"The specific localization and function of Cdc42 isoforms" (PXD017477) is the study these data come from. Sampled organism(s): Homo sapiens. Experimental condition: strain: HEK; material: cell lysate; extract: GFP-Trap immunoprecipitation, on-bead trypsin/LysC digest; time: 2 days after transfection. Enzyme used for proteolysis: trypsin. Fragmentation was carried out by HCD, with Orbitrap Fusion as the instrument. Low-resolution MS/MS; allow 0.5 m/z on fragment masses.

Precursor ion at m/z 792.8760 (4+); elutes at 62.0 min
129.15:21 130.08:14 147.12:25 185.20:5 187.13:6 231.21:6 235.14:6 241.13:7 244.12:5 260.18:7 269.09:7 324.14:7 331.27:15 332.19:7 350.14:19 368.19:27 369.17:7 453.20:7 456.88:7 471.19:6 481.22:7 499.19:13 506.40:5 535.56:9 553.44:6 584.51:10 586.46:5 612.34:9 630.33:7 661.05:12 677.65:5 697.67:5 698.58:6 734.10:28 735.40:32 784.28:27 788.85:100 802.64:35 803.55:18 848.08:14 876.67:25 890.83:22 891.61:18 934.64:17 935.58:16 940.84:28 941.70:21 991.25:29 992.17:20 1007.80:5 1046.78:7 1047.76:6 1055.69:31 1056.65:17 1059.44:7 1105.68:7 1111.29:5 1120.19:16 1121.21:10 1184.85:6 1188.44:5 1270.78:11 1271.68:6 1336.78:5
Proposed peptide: ETHMMGNEEETEFHGLRFPLSHLDALK
Confidence: 99%
Mods: none
Share of listed intensity explained: 61%
Bond coverage: 14 of 26
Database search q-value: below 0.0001
Precursor neutral mass: 3167.475 Da
Residues the ladder does not order: E1-T2, G6-E8, G15-D24
Peak assignments:
| m/z | ion |
|---|---|
| 788.85 | precursor-H2O(4+) |
| 802.64 | y14(2+) |
| 1055.69 | y18(2+) |
| 991.25 | y17(2+) |
| 940.84 | y16(2+) |
| 734.10 | y13(2+) |
| 784.28 | b7-NH3 or y20-H2O(3+) |
| 368.19 | b3 |
| 147.12 | y1 |
| 890.83 | y23(3+) |
| 129.15 | y1-H2O |
| 350.14 | b3-H2O |
| 934.64 | y24(3+) |
| 1120.19 | y19(2+) |
| 331.27 | y3 |
| 499.19 | b4 |
| 661.05 | y17(3+) |
| 584.51 | y15(3+) |
| 612.34 | b5-H2O |
| 535.56 | y14(3+) |
| 481.22 | b4-H2O |
| 1059.44 | b9 |
| 630.33 | b5 |
| 260.18 | y2 |
| 369.17 | b3 M+1 |
| 231.21 | b2 |
| 471.19 | a4 |
| 1188.44 | b10 |
| 1111.29 | y19-H2O(2+) |